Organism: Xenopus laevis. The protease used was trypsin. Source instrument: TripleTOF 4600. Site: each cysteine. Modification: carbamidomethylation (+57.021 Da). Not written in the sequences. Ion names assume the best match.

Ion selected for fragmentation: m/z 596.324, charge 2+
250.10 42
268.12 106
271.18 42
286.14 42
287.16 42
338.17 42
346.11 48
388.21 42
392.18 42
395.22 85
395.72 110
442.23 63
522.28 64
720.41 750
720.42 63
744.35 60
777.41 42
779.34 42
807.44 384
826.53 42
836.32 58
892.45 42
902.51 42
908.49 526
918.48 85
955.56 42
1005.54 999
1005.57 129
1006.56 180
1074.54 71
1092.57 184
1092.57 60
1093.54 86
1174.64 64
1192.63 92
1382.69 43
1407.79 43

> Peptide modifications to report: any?
The answer is no.

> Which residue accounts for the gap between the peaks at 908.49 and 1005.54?
A gap of 97.05 fits proline (P), residue mass 97.05.

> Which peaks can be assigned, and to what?
y7-18^2 395.22, y6 720.41, y7 807.44, y8 908.49, y9 1005.54, y10 1092.57

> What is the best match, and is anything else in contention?
1. VSPTSPTIFSR (prob. 0.99)

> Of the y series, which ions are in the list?
y6, y7, y8, y9 and y10.

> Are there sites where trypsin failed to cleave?
No, none.